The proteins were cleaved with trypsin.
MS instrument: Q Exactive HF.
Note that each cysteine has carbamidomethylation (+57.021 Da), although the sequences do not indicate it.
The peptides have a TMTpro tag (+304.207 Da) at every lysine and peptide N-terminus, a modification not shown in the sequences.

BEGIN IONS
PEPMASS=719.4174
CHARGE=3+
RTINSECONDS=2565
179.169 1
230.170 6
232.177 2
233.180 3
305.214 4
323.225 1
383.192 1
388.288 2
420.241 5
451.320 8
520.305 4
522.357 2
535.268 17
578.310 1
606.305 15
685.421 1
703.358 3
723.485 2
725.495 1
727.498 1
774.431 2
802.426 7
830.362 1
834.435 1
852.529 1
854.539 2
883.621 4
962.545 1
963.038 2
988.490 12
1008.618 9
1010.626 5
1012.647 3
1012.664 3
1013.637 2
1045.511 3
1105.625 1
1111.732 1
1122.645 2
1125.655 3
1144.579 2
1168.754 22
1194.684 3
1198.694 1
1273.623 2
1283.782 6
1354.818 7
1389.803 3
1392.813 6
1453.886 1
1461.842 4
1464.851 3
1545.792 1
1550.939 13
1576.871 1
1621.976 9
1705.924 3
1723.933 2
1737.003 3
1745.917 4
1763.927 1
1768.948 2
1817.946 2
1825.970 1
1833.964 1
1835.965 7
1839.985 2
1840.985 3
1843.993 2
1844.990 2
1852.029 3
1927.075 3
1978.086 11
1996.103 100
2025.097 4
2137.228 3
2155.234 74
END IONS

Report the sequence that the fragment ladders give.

The precursor at m/z 719.4174 with charge 3+ has a neutral mass of 2155.230 Da.

y ladder (C-terminus first), start = water + proton (19.018):
y1 451.320: +432.302 = K(+304.21)
y2 883.621: +432.301 = K(+304.21)
y3 1012.664: +129.043 = E
y4 1111.732: +99.068 = V
y5 1168.754: +57.022 = G
y6 1283.782: +115.028 = D
y7 1354.818: +71.036 = A
y8 1453.886: +99.068 = V
y9 1550.939: +97.053 = P
y10 1621.976: +71.037 = A
y11 1737.003: +115.027 = D
MH+ exceeds the last y ion by 419.23, corresponding to D with the terminal +304.21

Stepping through the b ions from the N-terminus, beginning from a proton (1.007):
b1 420.241: +419.234 = D with the terminal +304.21
b2 535.268: +115.027 = D
b3 606.305: +71.037 = A
b4 703.358: +97.053 = P
b5 802.426: +99.068 = V
b? 988.490: +186.064 = a gap that fits W, or A + D, or E + G (order open)
b? 1045.511: +57.021 = G
b? 1144.579: +99.068 = V
b? 1273.623: +129.044 = E
b? 1705.924: +432.301 = K(+304.21)
The gap from the last b ion to the whole peptide (MH+, less water) is 432.30, which corresponds to K(+304.21)

Peptide: DDAPVADGVEKK | calculated mass: 2155.231 Da.

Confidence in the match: 0.99
Matched peaks:
451.320 y1+
883.621 y2+
1012.664 y3+
1111.732 y4+
1168.754 y5+
1283.782 y6+
1354.818 y7+
1453.886 y8+
1550.939 y9+
1621.976 y10+
1737.003 y11+
420.241 b1+
535.268 b2+
606.305 b3+
703.358 b4+
802.426 b5+
988.490 b7+
1045.511 b8+
1144.579 b9+
1273.623 b10+
1705.924 b11+
578.310 a3+
774.431 a5+
383.192 int. DAPV
305.214 intact tag